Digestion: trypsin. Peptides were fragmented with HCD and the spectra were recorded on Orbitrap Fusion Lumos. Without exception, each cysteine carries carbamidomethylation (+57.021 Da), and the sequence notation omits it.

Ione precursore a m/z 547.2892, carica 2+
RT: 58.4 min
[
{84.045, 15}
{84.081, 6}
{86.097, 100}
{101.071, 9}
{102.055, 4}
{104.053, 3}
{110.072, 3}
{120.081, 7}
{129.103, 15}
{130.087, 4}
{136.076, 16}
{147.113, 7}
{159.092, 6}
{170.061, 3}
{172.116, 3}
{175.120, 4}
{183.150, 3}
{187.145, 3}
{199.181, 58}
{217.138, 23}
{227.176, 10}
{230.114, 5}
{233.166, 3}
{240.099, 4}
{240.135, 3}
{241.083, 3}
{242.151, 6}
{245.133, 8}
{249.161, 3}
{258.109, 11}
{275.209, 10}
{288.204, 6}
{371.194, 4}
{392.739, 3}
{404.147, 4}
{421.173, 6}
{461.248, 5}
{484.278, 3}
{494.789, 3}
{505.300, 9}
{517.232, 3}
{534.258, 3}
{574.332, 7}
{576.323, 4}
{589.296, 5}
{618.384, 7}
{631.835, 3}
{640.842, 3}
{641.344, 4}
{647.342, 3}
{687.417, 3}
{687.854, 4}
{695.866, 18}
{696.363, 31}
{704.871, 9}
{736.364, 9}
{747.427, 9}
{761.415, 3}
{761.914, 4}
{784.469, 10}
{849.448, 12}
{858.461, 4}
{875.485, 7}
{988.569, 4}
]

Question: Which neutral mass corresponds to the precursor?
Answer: Neutral mass: 1092.564 Da; formula: (m/z − 1.00728) × 2.

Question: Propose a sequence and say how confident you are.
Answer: MILFADDLR (0.99)

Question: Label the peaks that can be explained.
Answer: 86.097 = imm. L/I, 217.138 = a2+, 849.448 = y7+, 736.364 = y6+, 245.133 = b2+, 120.081 = imm. F, 288.204 = y2+, 589.296 = y5+, 576.323 = b5+, 175.120 = y1+, 104.053 = imm. M